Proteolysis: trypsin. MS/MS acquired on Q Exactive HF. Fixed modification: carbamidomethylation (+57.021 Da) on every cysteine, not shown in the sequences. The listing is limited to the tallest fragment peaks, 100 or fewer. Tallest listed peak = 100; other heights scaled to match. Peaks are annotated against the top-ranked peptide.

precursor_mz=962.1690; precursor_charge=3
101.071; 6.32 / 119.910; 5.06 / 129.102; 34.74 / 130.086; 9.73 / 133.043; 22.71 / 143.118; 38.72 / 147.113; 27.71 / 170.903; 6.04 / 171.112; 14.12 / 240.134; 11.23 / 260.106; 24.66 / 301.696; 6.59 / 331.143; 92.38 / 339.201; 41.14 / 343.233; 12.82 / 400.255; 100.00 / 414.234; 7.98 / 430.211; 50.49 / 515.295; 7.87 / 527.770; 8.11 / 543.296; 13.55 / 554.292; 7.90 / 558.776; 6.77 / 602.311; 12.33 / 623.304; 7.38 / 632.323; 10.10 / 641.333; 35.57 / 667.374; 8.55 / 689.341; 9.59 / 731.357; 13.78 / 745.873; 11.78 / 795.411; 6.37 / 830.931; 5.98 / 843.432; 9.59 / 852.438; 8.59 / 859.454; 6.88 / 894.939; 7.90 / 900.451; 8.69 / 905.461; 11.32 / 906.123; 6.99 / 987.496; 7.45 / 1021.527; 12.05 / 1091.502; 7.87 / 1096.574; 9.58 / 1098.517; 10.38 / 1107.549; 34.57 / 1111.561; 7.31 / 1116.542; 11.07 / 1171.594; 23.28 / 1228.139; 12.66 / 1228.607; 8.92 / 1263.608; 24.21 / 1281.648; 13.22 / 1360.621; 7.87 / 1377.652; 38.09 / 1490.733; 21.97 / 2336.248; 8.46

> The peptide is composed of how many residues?
27 residues in total.

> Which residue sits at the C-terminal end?
It is lysine (K).

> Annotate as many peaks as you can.
* 101.071 = Q immonium
* 129.102 = y1-H2O
* 130.086 = y1-NH3
* 133.043 = C(cam) immonium
* 143.118 = a2
* 147.113 = y1
* 171.112 = b2
* 260.106 = internal VC
* 331.143 = b3
* 343.233 = y3
* 400.255 = y4
* 414.234 = internal LKGD
* 430.211 = b4
* 515.295 = a5
* 543.296 = b5
* 558.776 = y10^2
* 602.311 = y6
* 623.304 = y11-H2O^2
* 632.323 = y11^2
* 641.333 = b13^2
* 689.341 = y12^2
* 731.357 = y7
* 745.873 = y13^2
* 830.931 = y15^2
* 843.432 = b8
* 859.454 = y8
* 900.451 = b9
* 905.461 = y25^3
* 987.496 = y9
* 1021.527 = y19^2
* 1096.574 = b11
* 1107.549 = y21^2
* 1116.542 = y10
* 1171.594 = y22^2
* 1228.139 = y23^2
* 1263.608 = y11
* 1281.648 = b13
* 1360.621 = y12-NH3
* 1377.652 = y12
* 1490.733 = y13

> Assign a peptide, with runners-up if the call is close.
1. AVCVLKGDGPVQGIINFEQKESN[Deamidated]GPVK - 0.98